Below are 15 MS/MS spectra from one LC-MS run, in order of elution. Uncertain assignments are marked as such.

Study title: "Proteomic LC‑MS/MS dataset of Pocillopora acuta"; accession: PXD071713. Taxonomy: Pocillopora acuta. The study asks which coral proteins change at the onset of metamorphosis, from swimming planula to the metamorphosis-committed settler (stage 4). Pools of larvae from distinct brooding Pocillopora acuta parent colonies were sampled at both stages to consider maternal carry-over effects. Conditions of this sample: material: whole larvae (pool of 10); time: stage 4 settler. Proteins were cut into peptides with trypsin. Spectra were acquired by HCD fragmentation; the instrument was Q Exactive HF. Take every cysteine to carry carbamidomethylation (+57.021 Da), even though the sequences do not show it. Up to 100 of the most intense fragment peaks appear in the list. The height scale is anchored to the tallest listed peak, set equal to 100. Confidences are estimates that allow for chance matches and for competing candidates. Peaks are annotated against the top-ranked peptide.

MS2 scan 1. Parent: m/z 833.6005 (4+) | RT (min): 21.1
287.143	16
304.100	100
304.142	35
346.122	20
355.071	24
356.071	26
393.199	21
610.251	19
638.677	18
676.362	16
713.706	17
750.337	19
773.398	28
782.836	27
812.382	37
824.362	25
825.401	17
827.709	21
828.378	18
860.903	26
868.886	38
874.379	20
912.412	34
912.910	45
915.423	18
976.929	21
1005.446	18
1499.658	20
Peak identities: nothing assigned
Call: unidentified

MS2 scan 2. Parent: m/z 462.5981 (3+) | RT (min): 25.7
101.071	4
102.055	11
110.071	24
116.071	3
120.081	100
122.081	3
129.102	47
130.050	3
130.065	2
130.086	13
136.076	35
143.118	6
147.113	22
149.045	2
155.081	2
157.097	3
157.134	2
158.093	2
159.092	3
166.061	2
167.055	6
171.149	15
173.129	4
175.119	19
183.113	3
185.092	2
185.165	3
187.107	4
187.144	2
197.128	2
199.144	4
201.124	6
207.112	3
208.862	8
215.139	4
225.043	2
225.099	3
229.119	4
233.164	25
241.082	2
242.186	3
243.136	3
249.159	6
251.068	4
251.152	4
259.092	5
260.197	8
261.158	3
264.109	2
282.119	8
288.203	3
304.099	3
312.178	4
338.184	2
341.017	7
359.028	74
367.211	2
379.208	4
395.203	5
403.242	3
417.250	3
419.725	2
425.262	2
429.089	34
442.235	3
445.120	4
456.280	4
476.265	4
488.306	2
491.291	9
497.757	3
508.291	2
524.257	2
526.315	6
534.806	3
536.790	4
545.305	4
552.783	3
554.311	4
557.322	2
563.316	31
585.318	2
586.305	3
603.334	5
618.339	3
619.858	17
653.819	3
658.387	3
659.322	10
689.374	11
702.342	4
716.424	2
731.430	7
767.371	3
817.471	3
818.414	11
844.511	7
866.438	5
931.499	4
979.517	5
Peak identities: 147.11 (y1), 260.20 (y2), 187.14 (y3++), 818.41 (y7), 931.50 (y8), 563.32 (y10++), 619.86 (y11++), 261.16 (b2), 129.10 (y1-H2O), 130.09 (y1-NH3), 242.19 (y2-H2O), 554.31 (y10-H2O++), 233.16 (a2), 120.08 (immonium F)
Call: FLPPLDDNTLLK
Reliability: 60%

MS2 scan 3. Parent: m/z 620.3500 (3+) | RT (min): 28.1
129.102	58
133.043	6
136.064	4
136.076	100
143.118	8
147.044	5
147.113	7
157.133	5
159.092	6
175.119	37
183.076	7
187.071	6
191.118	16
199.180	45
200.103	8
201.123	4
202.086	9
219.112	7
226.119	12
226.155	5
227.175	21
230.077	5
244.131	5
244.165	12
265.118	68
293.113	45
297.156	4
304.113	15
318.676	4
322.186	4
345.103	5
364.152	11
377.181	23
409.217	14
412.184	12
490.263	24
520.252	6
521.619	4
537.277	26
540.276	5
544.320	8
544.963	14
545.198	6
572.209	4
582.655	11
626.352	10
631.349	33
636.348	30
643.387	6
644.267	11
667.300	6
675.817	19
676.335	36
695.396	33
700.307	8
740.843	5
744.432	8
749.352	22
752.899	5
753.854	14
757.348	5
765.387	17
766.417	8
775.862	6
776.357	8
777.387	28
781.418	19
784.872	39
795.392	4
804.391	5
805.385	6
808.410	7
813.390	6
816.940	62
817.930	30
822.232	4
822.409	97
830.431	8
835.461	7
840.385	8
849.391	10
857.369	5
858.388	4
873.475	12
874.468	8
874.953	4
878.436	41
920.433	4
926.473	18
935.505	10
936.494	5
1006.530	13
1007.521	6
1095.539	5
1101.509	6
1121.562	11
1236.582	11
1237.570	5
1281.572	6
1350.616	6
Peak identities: 175.12 (y1), 631.35 (y10++), 752.90 (y12++), 781.42 (y13++), 816.94 (y14++), 544.96 (y14+++), 873.48 (y15++), 582.66 (y15+++), 227.18 (b2), 695.40 (b7), 808.41 (y14-NH3++), 199.18 (a2)
Call: ILAGDKPFITTEELRR
Reliability: 90%
PTMs: none; Calculated mass: 1858.0312 Da

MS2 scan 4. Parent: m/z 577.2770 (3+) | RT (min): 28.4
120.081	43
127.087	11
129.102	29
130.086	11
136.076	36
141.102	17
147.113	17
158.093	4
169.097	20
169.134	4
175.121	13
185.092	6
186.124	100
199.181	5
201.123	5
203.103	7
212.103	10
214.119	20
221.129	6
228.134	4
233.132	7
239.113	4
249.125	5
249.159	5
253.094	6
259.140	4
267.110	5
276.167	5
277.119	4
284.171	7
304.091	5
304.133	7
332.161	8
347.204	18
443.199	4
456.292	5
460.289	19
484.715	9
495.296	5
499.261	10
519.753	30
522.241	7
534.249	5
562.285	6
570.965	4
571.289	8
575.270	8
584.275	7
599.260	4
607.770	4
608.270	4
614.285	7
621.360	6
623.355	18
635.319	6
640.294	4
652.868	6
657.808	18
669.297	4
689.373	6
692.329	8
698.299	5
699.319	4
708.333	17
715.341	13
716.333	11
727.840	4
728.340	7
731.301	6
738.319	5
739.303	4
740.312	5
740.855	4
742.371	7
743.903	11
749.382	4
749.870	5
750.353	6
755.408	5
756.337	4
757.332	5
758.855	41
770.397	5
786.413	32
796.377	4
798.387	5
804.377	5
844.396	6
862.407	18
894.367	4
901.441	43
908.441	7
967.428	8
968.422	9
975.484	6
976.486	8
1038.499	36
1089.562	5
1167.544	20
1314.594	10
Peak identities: 175.12 (y1), 276.17 (y2), 347.20 (y3), 460.29 (y4), 623.36 (y5), 786.41 (y6), 901.44 (y7), 1038.50 (y8), 519.75 (y8++), 1167.54 (y9), 584.28 (y9++), 657.81 (y10++), 708.33 (y11++), 758.86 (y12++), 214.12 (b2), 692.33 (b6), 727.84 (b12++), 158.09 (y1-NH3), 259.14 (y2-NH3), 575.27 (y9-H2O++), 699.32 (y11-H2O++), 750.35 (y12-NH3++), 186.12 (a2), 185.09 (internal TT-H2O), 201.12 (internal VT), 203.10 (internal TT), 221.13 (internal TF-CO), 239.11 (internal EH-CO), 249.13 (internal TF), 253.09 (internal HD), 267.11 (internal EH), 277.12 (internal FE), 120.08 (immonium F), 136.08 (immonium Y), 728.34 (b12++ M+1)
Call: NVTTFEHDYYIATR
Reliability: 99%
PTMs: none; Calculated mass: 1728.8107 Da
Likely co-fragmented peptide: NGDRPESPNVM[Oxidation]IIFTDGGTHK, charge 4, m/z 576.03; its peaks: 147.11 (y1), 284.17 (y2), 443.20 (b4), 499.26 (y5), 614.29 (y6), 669.30 (b6), 715.34 (y7), 862.41 (y8), 967.43 (b9), 975.48 (y9)

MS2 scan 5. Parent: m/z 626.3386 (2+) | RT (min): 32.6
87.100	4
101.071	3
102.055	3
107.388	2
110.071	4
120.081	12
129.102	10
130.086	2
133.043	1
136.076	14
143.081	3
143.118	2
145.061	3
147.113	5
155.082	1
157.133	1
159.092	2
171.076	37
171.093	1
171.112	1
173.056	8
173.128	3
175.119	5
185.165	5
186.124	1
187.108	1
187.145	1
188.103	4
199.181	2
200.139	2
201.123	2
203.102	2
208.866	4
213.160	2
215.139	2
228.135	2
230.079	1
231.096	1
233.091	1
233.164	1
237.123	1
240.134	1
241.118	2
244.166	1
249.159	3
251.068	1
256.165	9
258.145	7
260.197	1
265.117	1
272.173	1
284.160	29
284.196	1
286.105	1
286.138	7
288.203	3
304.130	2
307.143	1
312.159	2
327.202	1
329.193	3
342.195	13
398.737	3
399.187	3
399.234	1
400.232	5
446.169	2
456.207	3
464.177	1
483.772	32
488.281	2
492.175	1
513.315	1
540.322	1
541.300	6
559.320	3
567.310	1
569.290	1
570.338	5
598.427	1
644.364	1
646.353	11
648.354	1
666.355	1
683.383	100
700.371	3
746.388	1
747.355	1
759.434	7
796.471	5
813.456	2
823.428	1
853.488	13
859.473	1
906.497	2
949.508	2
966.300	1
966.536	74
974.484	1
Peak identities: nothing assigned
Call: no reliable match

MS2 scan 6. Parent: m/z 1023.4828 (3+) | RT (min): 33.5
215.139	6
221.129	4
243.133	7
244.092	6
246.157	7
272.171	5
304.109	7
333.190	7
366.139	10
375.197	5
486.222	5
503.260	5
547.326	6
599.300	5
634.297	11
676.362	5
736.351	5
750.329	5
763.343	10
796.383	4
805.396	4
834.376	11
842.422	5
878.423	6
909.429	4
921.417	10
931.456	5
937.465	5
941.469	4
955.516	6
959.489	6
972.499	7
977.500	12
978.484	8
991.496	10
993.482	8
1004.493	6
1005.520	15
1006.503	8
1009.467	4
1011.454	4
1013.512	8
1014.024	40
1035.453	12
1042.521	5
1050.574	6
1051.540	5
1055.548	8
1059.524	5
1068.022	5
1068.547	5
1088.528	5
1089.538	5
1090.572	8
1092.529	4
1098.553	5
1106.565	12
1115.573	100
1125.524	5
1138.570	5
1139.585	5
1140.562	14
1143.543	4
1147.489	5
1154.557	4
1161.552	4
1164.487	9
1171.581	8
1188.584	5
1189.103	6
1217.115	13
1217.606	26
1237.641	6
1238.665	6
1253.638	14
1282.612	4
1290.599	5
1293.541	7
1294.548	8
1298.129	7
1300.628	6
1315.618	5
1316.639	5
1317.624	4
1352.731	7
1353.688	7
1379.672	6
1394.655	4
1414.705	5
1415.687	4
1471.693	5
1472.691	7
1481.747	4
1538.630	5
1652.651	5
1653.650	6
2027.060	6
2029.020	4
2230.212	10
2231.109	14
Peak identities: nothing assigned
Call: unknown

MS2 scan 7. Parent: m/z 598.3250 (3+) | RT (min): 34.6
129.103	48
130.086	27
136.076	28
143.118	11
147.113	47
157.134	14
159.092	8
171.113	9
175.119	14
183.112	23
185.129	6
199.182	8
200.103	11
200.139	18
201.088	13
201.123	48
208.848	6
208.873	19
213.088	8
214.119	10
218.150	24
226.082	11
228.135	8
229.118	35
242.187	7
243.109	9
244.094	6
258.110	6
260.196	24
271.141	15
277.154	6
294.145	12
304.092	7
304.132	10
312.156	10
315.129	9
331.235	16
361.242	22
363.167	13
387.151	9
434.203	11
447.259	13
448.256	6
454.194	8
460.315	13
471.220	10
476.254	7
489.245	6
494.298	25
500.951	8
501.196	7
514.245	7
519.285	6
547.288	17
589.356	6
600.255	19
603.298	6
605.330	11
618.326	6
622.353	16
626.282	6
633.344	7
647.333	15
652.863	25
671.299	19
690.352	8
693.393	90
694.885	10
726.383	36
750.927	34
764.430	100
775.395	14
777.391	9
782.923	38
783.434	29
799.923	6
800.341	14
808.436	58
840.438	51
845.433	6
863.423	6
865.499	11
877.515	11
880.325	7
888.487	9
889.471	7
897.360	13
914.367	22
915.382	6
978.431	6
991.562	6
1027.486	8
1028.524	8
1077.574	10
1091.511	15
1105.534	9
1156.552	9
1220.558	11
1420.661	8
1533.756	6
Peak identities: nothing assigned
Call: unidentified
Several fragments fit a peptide of similar m/z: VNQEEAENLAAQYLAK, charge 3, m/z 597.64; its peaks: 147.11 (y1), 214.12 (b2), 218.15 (y2), 331.24 (y3), 471.22 (b4), 494.30 (y4), 622.35 (y5), 671.30 (b6), 693.39 (y6), 764.43 (y7), 800.34 (b7), 877.52 (y8), 991.56 (y9)

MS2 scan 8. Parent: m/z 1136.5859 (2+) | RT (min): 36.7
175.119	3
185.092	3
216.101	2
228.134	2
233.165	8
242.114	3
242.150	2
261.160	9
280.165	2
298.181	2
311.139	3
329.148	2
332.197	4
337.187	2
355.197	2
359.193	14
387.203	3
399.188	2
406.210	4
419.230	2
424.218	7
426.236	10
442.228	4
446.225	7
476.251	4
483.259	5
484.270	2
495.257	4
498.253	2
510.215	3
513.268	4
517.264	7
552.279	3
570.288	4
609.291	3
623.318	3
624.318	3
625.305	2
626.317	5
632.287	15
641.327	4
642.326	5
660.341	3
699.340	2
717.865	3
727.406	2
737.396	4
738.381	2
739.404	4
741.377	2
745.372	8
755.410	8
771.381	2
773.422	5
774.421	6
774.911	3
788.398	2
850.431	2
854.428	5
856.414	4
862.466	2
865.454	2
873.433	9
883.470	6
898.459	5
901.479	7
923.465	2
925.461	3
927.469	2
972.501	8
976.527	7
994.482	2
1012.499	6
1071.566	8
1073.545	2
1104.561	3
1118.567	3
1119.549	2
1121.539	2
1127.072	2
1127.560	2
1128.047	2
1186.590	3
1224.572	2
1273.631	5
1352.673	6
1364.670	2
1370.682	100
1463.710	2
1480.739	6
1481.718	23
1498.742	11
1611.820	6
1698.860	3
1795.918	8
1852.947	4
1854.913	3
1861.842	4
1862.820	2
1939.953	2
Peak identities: nothing assigned
Call: none found

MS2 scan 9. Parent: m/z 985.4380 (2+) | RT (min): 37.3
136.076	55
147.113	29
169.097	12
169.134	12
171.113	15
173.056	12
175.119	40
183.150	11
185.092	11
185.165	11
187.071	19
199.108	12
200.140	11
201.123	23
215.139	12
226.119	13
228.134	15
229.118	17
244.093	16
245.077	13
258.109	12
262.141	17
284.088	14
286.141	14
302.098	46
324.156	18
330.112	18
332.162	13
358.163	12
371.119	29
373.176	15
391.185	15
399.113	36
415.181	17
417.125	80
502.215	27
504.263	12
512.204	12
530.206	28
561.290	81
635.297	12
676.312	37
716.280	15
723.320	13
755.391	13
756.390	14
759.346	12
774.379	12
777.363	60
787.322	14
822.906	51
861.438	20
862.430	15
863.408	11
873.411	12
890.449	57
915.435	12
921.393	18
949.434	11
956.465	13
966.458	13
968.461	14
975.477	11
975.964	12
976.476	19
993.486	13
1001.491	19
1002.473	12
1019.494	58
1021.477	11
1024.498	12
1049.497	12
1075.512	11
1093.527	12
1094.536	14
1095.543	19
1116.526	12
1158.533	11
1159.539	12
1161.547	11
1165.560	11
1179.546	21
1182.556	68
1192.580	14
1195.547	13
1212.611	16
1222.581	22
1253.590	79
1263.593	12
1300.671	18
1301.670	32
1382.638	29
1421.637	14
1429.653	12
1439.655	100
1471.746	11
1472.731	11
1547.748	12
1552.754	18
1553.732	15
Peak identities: 175.12 (y1), 862.43 (y7), 993.49 (y8), 1179.55 (y10), 1429.65 (y12), 975.48 (y8-H2O), 976.48 (y8-NH3), 1161.55 (y10-H2O), 136.08 (immonium Y)
Call: TYFESYGEMTDCVVIR
Reliability: 65%

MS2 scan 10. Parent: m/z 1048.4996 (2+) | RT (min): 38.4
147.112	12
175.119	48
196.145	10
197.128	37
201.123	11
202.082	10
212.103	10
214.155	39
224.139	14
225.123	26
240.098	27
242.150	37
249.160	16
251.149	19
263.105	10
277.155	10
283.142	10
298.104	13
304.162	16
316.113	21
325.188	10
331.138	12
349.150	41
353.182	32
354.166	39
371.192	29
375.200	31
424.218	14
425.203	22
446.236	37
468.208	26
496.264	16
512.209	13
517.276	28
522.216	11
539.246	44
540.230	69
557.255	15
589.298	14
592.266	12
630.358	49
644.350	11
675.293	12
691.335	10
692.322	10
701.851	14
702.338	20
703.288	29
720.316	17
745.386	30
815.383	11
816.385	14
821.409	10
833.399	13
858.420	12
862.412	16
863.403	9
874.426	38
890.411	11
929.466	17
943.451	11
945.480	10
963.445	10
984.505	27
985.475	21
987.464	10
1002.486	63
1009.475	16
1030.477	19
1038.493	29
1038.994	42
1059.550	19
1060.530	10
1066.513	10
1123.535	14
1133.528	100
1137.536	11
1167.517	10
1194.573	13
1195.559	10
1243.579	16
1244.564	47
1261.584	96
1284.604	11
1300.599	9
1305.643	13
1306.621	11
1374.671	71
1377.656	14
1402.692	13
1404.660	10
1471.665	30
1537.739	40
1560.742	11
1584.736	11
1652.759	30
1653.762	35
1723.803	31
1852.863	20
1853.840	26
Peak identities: nothing assigned
Call: unknown
Several fragments fit a peptide of similar m/z: QLEADYLQMQEDLAAAER, charge 2, m/z 1047.49; its peaks: 175.12 (y1), 242.15 (b2), 304.16 (y2), 371.19 (b3), 375.20 (y3), 446.24 (y4), 517.28 (y5), 557.26 (b5), 630.36 (y6), 720.32 (b6), 745.39 (y7), 833.40 (b7), 874.43 (y8), 1002.49 (y9), 1133.53 (y10), 1261.58 (y11), 1374.67 (y12), 1537.74 (y13), 1652.76 (y14), 1723.80 (y15)

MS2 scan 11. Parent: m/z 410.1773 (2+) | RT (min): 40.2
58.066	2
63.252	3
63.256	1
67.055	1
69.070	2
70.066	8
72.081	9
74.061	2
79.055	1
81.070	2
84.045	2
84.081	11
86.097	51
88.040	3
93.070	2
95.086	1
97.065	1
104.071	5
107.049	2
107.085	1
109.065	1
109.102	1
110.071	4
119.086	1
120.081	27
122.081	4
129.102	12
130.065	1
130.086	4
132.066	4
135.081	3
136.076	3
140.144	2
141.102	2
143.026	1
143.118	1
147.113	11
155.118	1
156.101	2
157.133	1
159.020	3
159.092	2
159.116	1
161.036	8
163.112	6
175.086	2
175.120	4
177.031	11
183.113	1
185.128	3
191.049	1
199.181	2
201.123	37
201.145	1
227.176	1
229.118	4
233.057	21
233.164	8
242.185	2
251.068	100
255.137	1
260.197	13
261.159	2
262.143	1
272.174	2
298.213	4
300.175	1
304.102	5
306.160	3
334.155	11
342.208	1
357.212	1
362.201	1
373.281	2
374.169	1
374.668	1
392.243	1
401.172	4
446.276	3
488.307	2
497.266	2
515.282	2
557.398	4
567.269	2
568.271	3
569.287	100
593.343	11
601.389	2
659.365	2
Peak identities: nothing assigned
Call: unidentified

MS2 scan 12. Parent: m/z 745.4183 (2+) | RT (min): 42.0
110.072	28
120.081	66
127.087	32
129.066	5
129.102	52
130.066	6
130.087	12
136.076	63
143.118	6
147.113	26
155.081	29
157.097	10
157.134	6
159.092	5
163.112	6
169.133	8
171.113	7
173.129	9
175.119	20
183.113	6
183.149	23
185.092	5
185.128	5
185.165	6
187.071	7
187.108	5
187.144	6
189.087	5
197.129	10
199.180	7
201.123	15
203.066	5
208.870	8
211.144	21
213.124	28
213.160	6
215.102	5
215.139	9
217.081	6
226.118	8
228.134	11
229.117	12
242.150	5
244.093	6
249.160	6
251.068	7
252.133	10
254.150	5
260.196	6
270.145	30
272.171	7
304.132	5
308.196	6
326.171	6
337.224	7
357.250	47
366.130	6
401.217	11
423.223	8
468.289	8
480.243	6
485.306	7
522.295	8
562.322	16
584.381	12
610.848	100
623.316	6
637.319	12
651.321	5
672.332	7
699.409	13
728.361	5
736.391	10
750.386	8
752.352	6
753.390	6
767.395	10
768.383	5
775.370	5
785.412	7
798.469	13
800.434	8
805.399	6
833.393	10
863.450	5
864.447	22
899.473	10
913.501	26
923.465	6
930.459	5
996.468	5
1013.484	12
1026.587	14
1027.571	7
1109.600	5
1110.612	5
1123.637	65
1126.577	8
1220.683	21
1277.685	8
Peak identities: 147.11 (y1), 260.20 (y2), 1277.69 (y11), 213.16 (b2), 798.47 (b7), 913.50 (b8), 1026.59 (b9), 129.10 (y1-H2O), 130.09 (y1-NH3), 185.17 (a2), 120.08 (immonium F)
Call: VIIDFLPDLM[Oxidation]GLK
Reliability: 35%

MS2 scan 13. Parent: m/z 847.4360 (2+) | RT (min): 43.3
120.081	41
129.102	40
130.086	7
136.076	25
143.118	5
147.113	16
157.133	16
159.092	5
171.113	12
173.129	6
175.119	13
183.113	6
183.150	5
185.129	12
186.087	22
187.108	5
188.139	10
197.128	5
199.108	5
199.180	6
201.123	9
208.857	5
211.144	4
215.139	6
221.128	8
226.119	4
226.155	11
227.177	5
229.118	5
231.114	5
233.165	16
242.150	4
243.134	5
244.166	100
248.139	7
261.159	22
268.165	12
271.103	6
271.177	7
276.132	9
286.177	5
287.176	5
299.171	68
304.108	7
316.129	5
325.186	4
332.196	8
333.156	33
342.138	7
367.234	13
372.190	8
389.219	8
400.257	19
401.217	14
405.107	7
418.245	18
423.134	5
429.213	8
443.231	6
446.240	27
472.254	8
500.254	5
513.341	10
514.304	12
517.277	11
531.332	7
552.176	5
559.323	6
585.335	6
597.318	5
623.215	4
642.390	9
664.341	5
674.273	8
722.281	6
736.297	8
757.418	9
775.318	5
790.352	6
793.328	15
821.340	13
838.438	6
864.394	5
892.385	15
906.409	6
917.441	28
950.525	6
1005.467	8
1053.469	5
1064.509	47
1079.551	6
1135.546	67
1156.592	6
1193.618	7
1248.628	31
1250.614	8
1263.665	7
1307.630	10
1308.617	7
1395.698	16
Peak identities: nothing assigned
Call: unassigned

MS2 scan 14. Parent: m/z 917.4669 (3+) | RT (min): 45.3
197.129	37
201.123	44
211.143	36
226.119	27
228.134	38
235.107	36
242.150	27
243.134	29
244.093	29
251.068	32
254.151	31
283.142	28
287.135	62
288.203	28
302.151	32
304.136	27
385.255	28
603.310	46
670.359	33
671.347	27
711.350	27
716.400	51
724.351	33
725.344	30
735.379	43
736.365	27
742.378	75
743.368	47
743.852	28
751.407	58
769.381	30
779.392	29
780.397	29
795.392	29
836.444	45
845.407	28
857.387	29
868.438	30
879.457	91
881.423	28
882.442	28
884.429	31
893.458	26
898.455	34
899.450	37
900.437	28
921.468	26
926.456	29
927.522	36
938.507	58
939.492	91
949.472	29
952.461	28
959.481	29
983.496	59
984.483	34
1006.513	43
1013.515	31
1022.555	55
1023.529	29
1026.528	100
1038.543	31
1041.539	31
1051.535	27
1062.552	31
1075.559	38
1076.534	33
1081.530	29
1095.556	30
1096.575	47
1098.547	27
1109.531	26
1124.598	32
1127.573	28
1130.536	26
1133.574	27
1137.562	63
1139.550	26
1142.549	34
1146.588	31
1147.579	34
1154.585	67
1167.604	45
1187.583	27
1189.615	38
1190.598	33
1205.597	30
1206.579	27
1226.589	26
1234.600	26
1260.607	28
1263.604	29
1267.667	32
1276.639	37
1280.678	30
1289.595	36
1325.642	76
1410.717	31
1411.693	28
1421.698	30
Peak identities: 603.31 (y5), 716.40 (y6), 879.46 (y7), 1026.53 (y8), 1154.59 (y9), 1267.67 (y10), 742.38 (b7), 938.51 (b9), 1137.56 (y9-NH3), 1139.55 (y19-NH3++), 211.14 (b2-NH3), 283.14 (internal ANP), 287.14 (internal NTA)
Call: VKNNTANPVWEETLQFYLDQNVK
Reliability: 90%
PTMs: none; Calculated mass: 2749.3711 Da

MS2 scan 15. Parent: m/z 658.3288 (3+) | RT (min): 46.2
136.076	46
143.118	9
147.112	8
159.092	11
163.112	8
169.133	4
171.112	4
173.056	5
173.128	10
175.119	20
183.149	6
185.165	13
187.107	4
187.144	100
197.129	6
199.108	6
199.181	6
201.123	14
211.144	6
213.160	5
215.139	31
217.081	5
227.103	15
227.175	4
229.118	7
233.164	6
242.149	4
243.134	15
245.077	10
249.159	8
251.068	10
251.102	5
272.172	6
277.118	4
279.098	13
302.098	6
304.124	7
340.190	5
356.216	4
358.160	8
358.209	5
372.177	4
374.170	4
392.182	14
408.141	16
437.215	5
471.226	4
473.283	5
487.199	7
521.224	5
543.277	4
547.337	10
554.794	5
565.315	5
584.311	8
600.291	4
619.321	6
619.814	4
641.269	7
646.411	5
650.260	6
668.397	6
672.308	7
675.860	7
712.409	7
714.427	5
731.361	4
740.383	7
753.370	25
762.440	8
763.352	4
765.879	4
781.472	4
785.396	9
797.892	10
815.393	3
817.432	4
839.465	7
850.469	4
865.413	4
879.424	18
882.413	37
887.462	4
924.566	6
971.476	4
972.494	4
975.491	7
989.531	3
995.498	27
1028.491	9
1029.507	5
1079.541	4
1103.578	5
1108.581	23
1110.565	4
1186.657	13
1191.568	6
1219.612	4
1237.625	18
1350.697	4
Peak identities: nothing assigned
Call: no confident match